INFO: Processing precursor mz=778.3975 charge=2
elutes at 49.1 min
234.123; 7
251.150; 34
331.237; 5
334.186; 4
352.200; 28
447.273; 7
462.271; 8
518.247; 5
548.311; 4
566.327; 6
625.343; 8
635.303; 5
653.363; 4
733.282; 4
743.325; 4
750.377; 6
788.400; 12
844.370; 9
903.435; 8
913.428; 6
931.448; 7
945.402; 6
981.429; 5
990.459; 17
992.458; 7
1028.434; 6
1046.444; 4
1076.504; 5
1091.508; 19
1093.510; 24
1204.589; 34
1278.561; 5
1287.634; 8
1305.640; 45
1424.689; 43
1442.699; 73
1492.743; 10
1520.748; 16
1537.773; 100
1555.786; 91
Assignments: y3 +ALK (331.24), y4 +M (462.27), y5 +Y (625.34), y6 +Y (788.40), y7 +D (903.44), y8 +S (990.46), y9 +T (1091.51), y10 +L (1204.59), y11 +T (1305.64), y12 +H (1442.70), b2 +LH (251.15), b3 +T (352.20), b5 +LT (566.33), b6 +S (653.36), b8 +DY (931.45), y11-H2O (1287.63), y12-H2O (1424.69), b3-H2O (334.19), b4-H2O (447.27), b5-H2O (548.31), b7-H2O (750.38), b8-H2O (913.43), b9-H2O (1076.50), b11-H2O (1278.56), parent (1555.79)
Proposed peptide: LHTLTSDYYMALK, secure, 99%
Chemical formula: C71H110N16O21S
Mass error: +3.4 ppm
Matched intensity: 70%
Cleavages seen: 10 of 12
Neutral mass: 1554.780 Da

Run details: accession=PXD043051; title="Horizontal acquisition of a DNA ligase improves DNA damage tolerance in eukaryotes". The sample comes from Adineta vaga. Recorded for this sample: material: whole animal soluble protein extract. The peptides result from digestion with trypsin. The peptides were measured on timsTOF Pro.